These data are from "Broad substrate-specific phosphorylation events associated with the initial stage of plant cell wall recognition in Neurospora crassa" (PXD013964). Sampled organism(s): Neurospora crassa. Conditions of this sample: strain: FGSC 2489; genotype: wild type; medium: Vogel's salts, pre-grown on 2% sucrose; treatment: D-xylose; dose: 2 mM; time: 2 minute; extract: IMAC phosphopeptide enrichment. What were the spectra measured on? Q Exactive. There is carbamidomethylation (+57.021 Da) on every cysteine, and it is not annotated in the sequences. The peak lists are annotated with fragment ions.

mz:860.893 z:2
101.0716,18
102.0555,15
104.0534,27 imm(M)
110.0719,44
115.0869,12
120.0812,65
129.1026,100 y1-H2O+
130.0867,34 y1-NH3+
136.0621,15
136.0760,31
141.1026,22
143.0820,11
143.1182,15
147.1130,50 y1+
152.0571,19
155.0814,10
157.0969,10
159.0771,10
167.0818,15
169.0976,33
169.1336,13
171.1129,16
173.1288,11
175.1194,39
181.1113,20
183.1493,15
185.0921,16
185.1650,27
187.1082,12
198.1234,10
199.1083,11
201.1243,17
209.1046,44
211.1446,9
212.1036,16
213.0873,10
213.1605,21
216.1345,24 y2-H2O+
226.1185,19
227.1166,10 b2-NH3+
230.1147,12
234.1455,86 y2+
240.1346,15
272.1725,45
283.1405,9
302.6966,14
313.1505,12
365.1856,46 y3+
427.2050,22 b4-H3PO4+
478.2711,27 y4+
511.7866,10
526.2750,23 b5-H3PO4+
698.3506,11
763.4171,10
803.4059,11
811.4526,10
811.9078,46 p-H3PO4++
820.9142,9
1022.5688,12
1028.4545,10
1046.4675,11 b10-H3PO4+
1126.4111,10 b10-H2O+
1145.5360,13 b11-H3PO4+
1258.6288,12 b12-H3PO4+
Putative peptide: SRNS(+79.97)VTNMSSVLMSK, low / S(+79.97)RNSVTNMSSVLMSK, very low / SRNSVT(+79.97)NMSSVLMSK, very low
Positional isomers that this scan does not fully resolve.
Precursor neutral mass: 1719.771 Da